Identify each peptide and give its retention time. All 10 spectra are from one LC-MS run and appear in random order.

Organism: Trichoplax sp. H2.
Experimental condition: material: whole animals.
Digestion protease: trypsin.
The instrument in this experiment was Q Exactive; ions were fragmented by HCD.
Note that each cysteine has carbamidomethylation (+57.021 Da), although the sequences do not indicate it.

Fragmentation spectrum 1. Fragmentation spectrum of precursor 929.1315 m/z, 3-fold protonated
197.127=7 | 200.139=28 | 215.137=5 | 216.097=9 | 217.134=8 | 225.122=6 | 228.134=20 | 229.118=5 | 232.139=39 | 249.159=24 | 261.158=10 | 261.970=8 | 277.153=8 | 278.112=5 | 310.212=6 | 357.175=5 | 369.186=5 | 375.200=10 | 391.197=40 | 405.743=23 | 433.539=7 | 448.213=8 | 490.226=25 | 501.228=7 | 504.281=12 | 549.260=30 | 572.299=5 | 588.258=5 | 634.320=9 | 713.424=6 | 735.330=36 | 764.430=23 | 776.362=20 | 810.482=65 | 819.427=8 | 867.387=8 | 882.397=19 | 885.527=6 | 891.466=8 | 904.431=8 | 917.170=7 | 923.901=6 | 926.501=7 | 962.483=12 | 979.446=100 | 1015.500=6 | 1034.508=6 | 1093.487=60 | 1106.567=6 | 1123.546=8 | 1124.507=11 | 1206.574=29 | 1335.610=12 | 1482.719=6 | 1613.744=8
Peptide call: LYNLFLSVDASQVEINPFGETTDGR
Certainty: 0.99
Fragment ions: 200.14 [internal NL-CO]; 216.10 [y4-NH3²⁺]; 228.13 [internal NL]; 229.12 [internal VE]; 232.14 [y2]; 249.16 [a2]; 261.16 [internal LF]; 277.15 [b2]; 278.11 [internal YN]; 357.18 [internal QVE]; 375.20 [internal NLF]; 391.20 [b3]; 448.21 [y4]; 490.23 [y9²⁺]; 504.28 [b4]; 549.26 [y5]; 634.32 [b5-NH3]; 735.33 [y7]; 764.43 [b6]; 882.40 [y8]; 979.45 [y9]; 1093.49 [y10]; 1206.57 [y11]; 1335.61 [y12]
Retention time: 400.3 min

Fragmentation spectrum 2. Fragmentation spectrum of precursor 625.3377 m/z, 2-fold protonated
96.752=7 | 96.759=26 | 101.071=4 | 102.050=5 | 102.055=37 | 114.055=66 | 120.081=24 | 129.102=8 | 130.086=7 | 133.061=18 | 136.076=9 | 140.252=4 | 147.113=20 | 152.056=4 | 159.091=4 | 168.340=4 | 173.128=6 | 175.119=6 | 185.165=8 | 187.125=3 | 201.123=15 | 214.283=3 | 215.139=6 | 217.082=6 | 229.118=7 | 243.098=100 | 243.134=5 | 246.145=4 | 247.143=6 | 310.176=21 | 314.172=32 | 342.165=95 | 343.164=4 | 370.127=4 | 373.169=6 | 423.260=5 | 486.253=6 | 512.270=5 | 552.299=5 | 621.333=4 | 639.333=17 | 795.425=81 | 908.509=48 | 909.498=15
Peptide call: [Acetyl]-AEVIGVSELYK
Certainty: 0.99
Fragment ions: 102.06 [immonium E]; 114.06 [b1]; 129.10 [y1-H2O]; 130.09 [y1-NH3]; 136.08 [immonium Y]; 147.11 [y1]; 201.12 [internal EV-CO]; 215.14 [internal EL-CO]; 217.08 [internal SE]; 229.12 [internal EV]; 243.10 [b2]; 243.13 [internal EL]; 310.18 [y2]; 314.17 [a3]; 342.17 [b3]; 373.17 [internal GVSE]; 423.26 [y3]; 512.27 [b5]; 552.30 [y4]; 639.33 [y5]; 795.43 [y7]; 908.51 [y8]
Retention time: 298.8 min

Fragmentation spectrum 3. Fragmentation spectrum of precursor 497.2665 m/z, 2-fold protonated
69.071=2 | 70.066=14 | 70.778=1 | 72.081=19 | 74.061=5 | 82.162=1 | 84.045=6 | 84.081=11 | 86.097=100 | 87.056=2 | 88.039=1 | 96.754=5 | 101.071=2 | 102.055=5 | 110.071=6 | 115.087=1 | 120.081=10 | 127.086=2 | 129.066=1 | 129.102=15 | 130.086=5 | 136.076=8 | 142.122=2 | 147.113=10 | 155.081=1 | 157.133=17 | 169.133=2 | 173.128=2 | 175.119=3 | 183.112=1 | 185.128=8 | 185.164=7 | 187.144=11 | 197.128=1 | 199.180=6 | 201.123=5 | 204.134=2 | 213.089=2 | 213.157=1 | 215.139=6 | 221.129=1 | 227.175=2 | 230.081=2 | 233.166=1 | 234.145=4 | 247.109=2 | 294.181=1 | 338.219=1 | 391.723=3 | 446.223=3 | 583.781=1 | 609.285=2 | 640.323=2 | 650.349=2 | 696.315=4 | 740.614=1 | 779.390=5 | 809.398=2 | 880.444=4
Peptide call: ALLSYPDSK
Certainty: 0.95
Fragment ions: 70.07 [immonium P]; 84.08 [immonium K-NH3]; 86.10 [immonium L/I]; 88.04 [immonium D]; 129.10 [y1-H2O]; 130.09 [y1-NH3]; 136.08 [immonium Y]; 147.11 [y1]; 157.13 [a2]; 173.13 [internal LS-CO]; 183.11 [internal LS-H2O]; 185.13 [b2]; 199.18 [internal LL-CO]; 201.12 [internal LS]; 213.09 [internal PD]; 227.18 [internal LL]; 234.15 [y2]; 446.22 [y4]; 609.29 [y5]; 696.32 [y6]; 809.40 [y7]
Retention time: 126.8 min

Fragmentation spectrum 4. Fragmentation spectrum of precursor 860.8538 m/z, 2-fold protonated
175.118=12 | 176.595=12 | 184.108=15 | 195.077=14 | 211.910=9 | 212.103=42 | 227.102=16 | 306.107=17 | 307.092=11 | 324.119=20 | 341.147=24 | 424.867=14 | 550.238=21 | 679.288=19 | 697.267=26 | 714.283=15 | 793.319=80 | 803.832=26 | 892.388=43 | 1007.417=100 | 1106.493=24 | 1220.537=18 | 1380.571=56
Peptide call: NPECNVDVNECNTR
Certainty: 0.99
Fragment ions: 175.12 [y1]; 184.11 [a2]; 195.08 [b2-NH3]; 212.10 [b2]; 227.10 [internal PE]; 324.12 [b3-NH3]; 341.15 [b3]; 550.24 [y4]; 679.29 [y5]; 697.27 [b6-NH3]; 714.28 [b6]; 793.32 [y6]; 803.83 [y13²⁺]; 892.39 [y7]; 1007.42 [y8]; 1106.49 [y9]; 1220.54 [y10]; 1380.57 [y11]
Retention time: 67.4 min

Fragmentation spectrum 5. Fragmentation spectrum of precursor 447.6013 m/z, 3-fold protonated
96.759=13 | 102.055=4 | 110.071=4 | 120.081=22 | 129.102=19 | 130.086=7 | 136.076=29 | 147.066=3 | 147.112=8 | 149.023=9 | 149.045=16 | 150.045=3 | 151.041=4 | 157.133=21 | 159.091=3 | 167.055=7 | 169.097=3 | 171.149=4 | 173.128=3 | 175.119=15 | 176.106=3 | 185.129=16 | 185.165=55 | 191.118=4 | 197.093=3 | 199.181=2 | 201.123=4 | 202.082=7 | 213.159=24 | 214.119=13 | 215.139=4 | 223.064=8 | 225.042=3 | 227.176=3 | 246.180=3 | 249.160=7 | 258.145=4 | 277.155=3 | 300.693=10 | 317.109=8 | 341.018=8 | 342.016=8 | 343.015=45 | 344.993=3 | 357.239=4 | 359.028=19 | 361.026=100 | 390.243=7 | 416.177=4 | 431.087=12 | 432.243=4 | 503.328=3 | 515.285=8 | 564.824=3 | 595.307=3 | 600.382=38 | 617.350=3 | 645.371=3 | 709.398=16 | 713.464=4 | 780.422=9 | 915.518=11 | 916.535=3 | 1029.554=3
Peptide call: LVVNSDIPLSKR
Certainty: 0.99
Fragment ions: 175.12 [y1]; 185.17 [a2]; 213.16 [b2]; 300.69 [y5²⁺]; 317.11 [internal NSD]; 357.24 [y6²⁺]; 390.24 [y3]; 416.18 [internal VNSD]; 503.33 [y4]; 515.29 [y9²⁺]; 564.82 [y10²⁺]; 600.38 [y5]; 713.46 [y6]; 915.52 [y8]; 1029.55 [y9]
Retention time: 133.3 min

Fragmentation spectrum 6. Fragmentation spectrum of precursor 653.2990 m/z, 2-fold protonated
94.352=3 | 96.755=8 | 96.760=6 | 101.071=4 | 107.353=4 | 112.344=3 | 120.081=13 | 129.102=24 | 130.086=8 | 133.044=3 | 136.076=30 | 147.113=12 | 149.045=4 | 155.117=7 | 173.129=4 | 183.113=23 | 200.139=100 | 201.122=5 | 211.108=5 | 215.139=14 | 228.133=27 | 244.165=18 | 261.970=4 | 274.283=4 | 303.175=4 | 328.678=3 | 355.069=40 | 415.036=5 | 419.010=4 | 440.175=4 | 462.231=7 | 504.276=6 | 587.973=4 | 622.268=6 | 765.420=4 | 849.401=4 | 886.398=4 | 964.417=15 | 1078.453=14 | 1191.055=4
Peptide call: NLNDNLCWEK
Certainty: 0.99
Fragment ions: 129.10 [y1-H2O]; 130.09 [y1-NH3]; 133.04 [immonium C(cam)]; 147.11 [y1]; 200.14 [a2]; 211.11 [b2-NH3]; 228.13 [b2]; 440.18 [b4-NH3]; 462.23 [y3]; 622.27 [y4]; 849.40 [y6]; 964.42 [y7]; 1078.45 [y8]
Retention time: 148.3 min

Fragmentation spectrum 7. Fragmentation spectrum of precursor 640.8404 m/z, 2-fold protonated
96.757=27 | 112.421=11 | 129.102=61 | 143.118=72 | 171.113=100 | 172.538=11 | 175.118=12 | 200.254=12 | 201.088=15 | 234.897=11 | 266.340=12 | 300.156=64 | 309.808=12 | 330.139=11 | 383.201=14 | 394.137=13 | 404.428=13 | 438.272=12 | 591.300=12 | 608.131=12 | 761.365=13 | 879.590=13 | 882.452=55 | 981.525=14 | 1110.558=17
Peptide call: VAEVTDEVYKK
Certainty: 0.99
Fragment ions: 129.10 [y1-H2O]; 143.12 [a2]; 171.11 [b2]; 201.09 [internal AE]; 300.16 [b3]; 438.27 [y3]; 591.30 [y10²⁺]; 882.45 [y7]; 981.53 [y8]; 1110.56 [y9]
Retention time: 70.1 min

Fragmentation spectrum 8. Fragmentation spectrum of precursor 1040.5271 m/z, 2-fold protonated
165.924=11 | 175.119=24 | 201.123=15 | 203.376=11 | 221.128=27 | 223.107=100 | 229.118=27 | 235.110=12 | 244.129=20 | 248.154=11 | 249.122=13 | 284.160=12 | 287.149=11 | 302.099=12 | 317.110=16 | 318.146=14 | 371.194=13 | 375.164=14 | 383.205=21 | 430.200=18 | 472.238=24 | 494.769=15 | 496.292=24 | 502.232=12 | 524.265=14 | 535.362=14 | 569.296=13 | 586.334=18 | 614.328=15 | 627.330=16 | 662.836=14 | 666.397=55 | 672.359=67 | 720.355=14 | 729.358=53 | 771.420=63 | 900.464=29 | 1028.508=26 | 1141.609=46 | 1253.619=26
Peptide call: KDVESIVEQLNSDVLSTFG
Certainty: 0.99
Fragment ions: 201.12 [internal SI]; 221.13 [internal TF-CO]; 223.11 [y2]; 229.12 [internal VE]; 244.13 [b2]; 249.12 [internal TF]; 317.11 [internal NSD]; 371.19 [internal EQL]; 472.24 [b4]; 524.27 [y5]; 662.84 [b12-H2O²⁺]; 672.36 [b6]; 720.36 [y7-H2O]; 729.36 [b13²⁺]; 771.42 [b7]; 900.46 [b8]; 1141.61 [b10]
Retention time: 407.2 min

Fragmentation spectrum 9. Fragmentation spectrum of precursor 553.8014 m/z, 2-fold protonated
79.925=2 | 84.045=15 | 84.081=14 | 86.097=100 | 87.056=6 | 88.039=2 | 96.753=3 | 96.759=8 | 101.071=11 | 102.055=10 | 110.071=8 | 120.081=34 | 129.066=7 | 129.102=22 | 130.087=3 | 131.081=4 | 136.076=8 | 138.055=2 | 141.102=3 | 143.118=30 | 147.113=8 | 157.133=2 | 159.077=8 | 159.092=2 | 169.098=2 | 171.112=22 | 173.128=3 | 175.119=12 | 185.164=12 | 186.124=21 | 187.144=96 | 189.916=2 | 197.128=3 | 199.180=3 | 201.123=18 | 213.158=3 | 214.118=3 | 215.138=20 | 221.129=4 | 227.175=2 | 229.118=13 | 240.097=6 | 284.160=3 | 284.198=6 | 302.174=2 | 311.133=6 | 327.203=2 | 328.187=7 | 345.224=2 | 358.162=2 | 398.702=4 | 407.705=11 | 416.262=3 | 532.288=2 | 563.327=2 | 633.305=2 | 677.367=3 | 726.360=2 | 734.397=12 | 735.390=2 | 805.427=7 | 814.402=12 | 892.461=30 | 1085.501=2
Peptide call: TLSAGNFAGLR
Certainty: 0.99
Fragment ions: 86.10 [immonium L/I]; 87.06 [immonium N]; 101.07 [internal AG-CO]; 120.08 [immonium F]; 129.07 [internal AG]; 131.08 [internal SA-CO]; 143.12 [internal GL-CO]; 159.08 [internal SA]; 171.11 [internal GL]; 173.13 [internal LS-CO]; 175.12 [y1]; 187.14 [a2]; 197.13 [b2-H2O]; 201.12 [internal LS]; 215.14 [b2]; 284.16 [b3-H2O]; 302.17 [b3]; 345.22 [y3]; 416.26 [y4]; 563.33 [y5]; 677.37 [y6]; 734.40 [y7]; 805.43 [y8]; 892.46 [y9]
Retention time: 159.6 min

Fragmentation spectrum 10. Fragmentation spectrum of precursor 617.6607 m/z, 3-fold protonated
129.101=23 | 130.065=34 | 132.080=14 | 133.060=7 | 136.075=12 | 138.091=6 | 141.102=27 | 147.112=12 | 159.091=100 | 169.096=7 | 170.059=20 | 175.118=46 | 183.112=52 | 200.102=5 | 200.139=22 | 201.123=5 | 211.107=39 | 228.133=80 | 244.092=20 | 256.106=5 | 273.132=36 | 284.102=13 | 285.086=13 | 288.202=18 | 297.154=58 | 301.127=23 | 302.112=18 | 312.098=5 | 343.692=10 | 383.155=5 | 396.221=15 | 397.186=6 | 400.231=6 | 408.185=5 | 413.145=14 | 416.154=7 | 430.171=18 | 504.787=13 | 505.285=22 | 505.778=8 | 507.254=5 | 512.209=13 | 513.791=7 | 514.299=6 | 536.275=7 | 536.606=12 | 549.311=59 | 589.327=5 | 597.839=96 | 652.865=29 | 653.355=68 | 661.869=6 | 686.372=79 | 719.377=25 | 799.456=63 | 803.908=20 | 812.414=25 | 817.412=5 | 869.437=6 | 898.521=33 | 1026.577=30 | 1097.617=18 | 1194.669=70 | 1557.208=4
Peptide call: INWDQPAQVLHNFIR
Certainty: 0.99
Fragment ions: 141.10 [internal PA-CO]; 159.09 [immonium W]; 169.10 [internal PA]; 175.12 [y1]; 200.10 [internal AQ]; 200.14 [a2]; 211.11 [b2-NH3]; 228.13 [b2]; 244.09 [internal DQ]; 273.13 [internal NW-CO]; 288.20 [y2]; 297.15 [internal QPA]; 301.13 [internal NW]; 302.11 [internal WD]; 343.69 [y5²⁺]; 396.22 [internal PAQV]; 397.19 [b3-NH3]; 400.23 [y6²⁺]; 416.15 [internal NWD]; 430.17 [internal WDQ]; 505.29 [y8-NH3²⁺]; 512.21 [b4-NH3]; 513.79 [y8²⁺]; 549.31 [y4]; 589.33 [y10-NH3²⁺]; 597.84 [y10²⁺]; 653.36 [y11-NH3²⁺]; 661.87 [y11²⁺]; 686.37 [y5]; 719.38 [y12²⁺]; 799.46 [y6]; 803.91 [y13-NH3²⁺]; 812.41 [y13²⁺]; 869.44 [y14²⁺]; 898.52 [y7]; 1026.58 [y8]; 1097.62 [y9]; 1194.67 [y10]
Retention time: 393.0 min